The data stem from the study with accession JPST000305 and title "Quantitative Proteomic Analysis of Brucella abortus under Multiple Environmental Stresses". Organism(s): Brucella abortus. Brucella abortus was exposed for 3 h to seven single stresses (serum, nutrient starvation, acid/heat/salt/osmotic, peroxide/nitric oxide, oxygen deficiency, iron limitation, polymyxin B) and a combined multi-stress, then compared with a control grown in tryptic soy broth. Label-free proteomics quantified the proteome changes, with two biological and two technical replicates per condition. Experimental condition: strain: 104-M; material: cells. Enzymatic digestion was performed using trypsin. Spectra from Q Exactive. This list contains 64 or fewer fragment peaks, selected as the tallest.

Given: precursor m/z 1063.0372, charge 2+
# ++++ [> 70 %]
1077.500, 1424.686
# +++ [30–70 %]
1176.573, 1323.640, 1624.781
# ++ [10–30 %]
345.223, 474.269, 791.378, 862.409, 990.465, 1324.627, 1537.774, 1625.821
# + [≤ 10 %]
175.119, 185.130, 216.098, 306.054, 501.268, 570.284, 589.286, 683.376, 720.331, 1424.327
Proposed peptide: ALTNTSITFVSQAAMDEGLR - confident
Cleavages seen: 15 of 19
Protein: Urease subunit alpha 1 (ureC1, Q93T81)
Residues whose order the peaks leave open: A1-L2, T3-T5, G18-L19
Peak annotations: y1 175.119, b2 185.130, internal-TN 216.098, y3 345.223, y4 474.269, b5 501.268, b6-H2O 570.284, y5 589.286, b7-H2O 683.376, y6 720.331, y7 791.378, y8 862.409, y9 990.465, y10 1077.500, y11 1176.573, y12 1323.640, y13 1424.686, y14 1537.774, y15 1624.781